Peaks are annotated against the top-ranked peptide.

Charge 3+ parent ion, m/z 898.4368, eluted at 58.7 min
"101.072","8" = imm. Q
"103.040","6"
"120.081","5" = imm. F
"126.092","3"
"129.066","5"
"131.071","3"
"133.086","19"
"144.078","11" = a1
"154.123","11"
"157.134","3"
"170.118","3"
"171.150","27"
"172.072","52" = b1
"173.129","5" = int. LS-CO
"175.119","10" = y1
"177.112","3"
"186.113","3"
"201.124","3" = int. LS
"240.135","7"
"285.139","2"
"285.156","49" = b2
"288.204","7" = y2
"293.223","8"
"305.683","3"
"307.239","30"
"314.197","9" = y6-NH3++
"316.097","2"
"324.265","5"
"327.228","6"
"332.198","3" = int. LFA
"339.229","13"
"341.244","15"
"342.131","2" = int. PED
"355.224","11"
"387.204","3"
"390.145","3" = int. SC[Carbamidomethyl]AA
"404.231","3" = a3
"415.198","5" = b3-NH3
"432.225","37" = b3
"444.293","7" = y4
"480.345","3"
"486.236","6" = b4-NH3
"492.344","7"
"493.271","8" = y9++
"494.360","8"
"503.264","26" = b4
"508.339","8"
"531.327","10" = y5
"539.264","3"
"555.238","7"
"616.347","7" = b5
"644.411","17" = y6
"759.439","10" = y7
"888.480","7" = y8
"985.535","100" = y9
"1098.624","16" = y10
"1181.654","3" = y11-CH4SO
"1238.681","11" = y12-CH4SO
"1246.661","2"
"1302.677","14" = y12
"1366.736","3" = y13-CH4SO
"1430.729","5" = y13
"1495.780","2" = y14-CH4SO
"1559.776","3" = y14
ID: [Carbamyl]-QLFALSC[Carbamidomethyl]AAEEQGM[Oxidation]LPEDLSGVIR - probable, 90%
Source protein: Guanine nucleotide-binding protein G(i) subunit alpha-2 (Gnai2, P08752)
Observed mass: 2692.289 Da
Stretches of unproven order: S6-E10, G13-M14, G21-V22

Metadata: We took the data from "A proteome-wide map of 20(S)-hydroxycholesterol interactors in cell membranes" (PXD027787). Sampled organism(s): Mus musculus. Biotinylated probe pulldowns from NIH3T3 cell lysates; on-bead reduction, alkylation and trypsin digestion; C18 stage-tip desalting; TMT6/TMT10 labelling or label-free; Orbitrap Eclipse with real-time search and Q Exactive HF. Sample details: strain: NIH3T3; material: cell lysate; extract: biotinylated 20(S)-hydroxycholesterol probe pulldown. Digest: trypsin. For these spectra the fragmentation method was HCD.